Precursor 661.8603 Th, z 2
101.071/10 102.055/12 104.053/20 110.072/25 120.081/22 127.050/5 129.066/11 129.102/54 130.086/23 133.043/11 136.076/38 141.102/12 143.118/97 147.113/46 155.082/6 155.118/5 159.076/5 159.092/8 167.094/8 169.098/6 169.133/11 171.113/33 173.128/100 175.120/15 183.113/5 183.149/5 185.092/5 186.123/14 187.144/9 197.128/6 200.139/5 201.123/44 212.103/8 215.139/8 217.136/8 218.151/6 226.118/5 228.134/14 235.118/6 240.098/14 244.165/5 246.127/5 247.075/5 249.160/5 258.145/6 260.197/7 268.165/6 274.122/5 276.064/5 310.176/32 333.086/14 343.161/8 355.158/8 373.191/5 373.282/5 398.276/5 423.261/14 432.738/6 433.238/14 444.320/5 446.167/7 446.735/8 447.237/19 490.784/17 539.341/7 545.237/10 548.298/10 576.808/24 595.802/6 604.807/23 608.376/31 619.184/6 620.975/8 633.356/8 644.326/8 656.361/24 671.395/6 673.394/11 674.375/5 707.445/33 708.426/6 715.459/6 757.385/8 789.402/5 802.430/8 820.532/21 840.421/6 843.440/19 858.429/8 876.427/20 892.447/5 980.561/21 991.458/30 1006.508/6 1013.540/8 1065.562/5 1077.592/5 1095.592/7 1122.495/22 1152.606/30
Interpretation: GLGDC[+57.0215]LVK[+57.0215]IYK (75%)
What each peak is:
mz,ion
143.118,a2
129.102,y1-H2O
147.113,y1
136.076,immonium Y
171.113,b2
707.445,y5
310.176,y2
608.376,y4
1152.606,y9
576.808,y9++
130.086,y1-NH3
820.532,y6
980.561,y7
490.784,y7++
423.261,y3
333.086,internal GDC[+57.0215]
228.134,b3
133.043,immonium C(cam)
548.298,y8++
633.356,y10++
343.161,b4
1013.540,b9
1095.592,y8
446.167,internal LGDC[+57.0215]
373.191,internal C[+57.0215]LV
200.139,a3
398.276,internal LVK[+57.0215]

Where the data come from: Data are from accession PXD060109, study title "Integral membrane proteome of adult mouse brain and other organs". Material from Mus musculus was analysed. The proteins underwent trypsin digestion.